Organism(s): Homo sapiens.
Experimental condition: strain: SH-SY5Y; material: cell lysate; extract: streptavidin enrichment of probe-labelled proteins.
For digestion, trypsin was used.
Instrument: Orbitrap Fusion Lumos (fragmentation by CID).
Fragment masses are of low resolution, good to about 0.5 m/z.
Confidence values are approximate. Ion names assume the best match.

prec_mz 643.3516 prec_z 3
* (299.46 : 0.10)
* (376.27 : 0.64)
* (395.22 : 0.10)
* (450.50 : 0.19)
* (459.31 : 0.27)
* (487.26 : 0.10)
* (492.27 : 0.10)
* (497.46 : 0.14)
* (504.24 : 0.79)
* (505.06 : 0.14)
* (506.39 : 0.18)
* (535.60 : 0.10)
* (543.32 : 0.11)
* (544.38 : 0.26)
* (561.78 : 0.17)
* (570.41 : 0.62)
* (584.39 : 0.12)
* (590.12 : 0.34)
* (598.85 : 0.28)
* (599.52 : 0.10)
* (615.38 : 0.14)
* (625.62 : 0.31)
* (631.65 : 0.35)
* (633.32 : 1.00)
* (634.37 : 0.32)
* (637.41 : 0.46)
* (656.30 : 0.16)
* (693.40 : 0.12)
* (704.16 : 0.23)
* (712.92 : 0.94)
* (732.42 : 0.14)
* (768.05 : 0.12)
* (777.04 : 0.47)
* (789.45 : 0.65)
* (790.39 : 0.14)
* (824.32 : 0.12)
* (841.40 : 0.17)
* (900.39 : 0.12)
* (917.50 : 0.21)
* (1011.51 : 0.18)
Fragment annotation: 376.27 -> y1 +K[TMT6plex] | 504.24 -> y2 +Q | 633.32 -> y3 +E | 732.42 -> y4 +V | 789.45 -> y5 +G | 395.22 -> y5^2 | 917.50 -> y6 +Q | 459.31 -> y6^2 | 544.38 -> y8^2 +GL | 693.40 -> y11^2 +LGQ | 543.32 -> b4 | 656.30 -> b5 +L | 841.40 -> b7 +GQ | 1011.51 -> b9 +GL | 506.39 -> b9^2 | 570.41 -> b10^2 +Q | 598.85 -> b11^2 +G | 712.92 -> b13^2 +VE | 777.04 -> b14^2 +Q | 487.26 -> y2-17 | 615.38 -> y3-18 | 824.32 -> b7-17 | 497.46 -> b9-18^2 | 768.05 -> b14-18^2 | 561.78 -> b10-17^2 or b10-18^2 | 900.39 -> y14^2 or y6-17 | 505.06 -> y2+i | 634.37 -> y3+i | 790.39 -> y5+i
Top candidate: QREELGQGLQGVEQK[TMT6plex] - near certain, 99%
Monoisotopic mass: 1927.0326 Da | Error: +0.2 ppm | Cleavages seen: 9 of 14 | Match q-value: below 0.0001 | Protein match: Cytoskeleton-associated protein 4 (CKAP4, Q07065) | Protein positions: 147-161 | Organism: Homo sapiens